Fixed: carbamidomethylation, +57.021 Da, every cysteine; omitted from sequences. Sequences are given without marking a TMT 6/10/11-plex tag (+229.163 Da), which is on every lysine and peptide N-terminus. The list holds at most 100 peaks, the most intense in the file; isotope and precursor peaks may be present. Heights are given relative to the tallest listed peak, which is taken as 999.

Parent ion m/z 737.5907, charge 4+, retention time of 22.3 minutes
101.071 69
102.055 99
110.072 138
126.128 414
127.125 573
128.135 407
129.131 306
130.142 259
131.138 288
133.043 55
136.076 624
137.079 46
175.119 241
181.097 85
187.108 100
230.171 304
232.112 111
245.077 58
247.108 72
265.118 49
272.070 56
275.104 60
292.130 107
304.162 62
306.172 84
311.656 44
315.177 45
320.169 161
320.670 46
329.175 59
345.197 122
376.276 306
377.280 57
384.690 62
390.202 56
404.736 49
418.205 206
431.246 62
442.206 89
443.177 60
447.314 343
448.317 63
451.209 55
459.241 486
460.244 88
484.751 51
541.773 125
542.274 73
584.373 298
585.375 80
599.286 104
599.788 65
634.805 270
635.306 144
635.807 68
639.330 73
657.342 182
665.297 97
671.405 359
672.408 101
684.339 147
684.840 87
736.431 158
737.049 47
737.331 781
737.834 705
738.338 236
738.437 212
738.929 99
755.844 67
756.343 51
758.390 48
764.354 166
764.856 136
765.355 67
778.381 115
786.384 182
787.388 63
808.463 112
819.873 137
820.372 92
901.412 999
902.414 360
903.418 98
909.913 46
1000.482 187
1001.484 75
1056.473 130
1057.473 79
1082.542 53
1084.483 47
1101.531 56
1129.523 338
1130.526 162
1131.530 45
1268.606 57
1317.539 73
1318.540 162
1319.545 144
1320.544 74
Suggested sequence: DNPTEDVEYQCVADNCHSHAK
Conf.: 99%
Theoretical neutral mass: 2946.3278 Da
Explained intensity: 70%
Cleavages seen: 18 of 20
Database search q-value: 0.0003
Protein match: Platelet endothelial cell adhesion molecule (PECAM1, P16284)
Position in protein: 466-486
Protein's organism: Homo sapiens
Measured neutral mass: 2946.334 Da
Order taken from the database: P3-T4, Y9-Q10
Fragment annotation: [(376.276, "y1"), (447.314, "y2"), (584.373, "y3"), (671.405, "y4"), (808.463, "y5"), (404.736, "y5^2"), (484.751, "y6^2"), (1082.542, "y7"), (541.773, "y7^2"), (599.286, "y8^2"), (1268.606, "y9"), (634.805, "y9^2"), (684.339, "y10^2"), (764.354, "y11^2"), (909.913, "y13^2"), (345.197, "b1"), (459.241, "b2"), (657.342, "b4"), (786.384, "b5"), (901.412, "b6"), (1000.482, "b7"), (1129.523, "b8"), (755.844, "y11-17^2"), (819.873, "y12-17^2"), (639.330, "b4-18"), (431.246, "a2"), (758.390, "a5"), (1101.531, "a8"), (245.077, "int. ED"), (292.130, "int. YQ"), (443.177, "int. PTED"), (101.071, "imm. Q"), (102.055, "imm. E"), (110.072, "imm. H"), (133.043, "imm. C(cam)"), (136.076, "imm. Y"), (230.171, "intact tag"), (126.128, "tag reporter"), (127.125, "tag reporter"), (128.135, "tag reporter"), (129.131, "tag reporter"), (130.142, "tag reporter"), (131.138, "tag reporter"), (137.079, "imm. Y isotope"), (377.280, "y1 isotope"), (448.317, "y2 isotope"), (460.244, "b2 isotope"), (542.274, "y7^2 isotope"), (585.375, "y3 isotope"), (599.788, "y8^2 isotope"), (635.306, "y9^2 isotope"), (635.807, "y9^2 2nd isotope"), (672.408, "y4 isotope"), (684.840, "y10^2 isotope"), (756.343, "y11-17^2 isotope"), (764.856, "y11^2 isotope"), (765.355, "y11^2 2nd isotope"), (787.388, "b5 isotope"), (820.372, "y12-17^2 isotope"), (902.414, "b6 isotope"), (903.418, "b6 2nd isotope"), (1001.484, "b7 isotope"), (1130.526, "b8 isotope"), (1131.530, "b8 2nd isotope")]
Probably co-isolated: CSGMLYDQDR, 2+, precursor 737.34. Ions: y1 175.119, y3 418.205, b4 665.297, b5 778.381, b7 1056.473

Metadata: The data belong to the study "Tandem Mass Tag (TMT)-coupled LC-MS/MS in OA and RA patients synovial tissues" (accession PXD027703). The biological source of the sample is Homo sapiens. Sample conditions: run type: fraction series; material: synovial tissue; mixed groups: rheumatoid arthritis pools and osteoarthritis pools; extract: high pH reversed-phase peptide fraction. Enzyme: trypsin. Spectra from Q Exactive, fragmentation method HCD.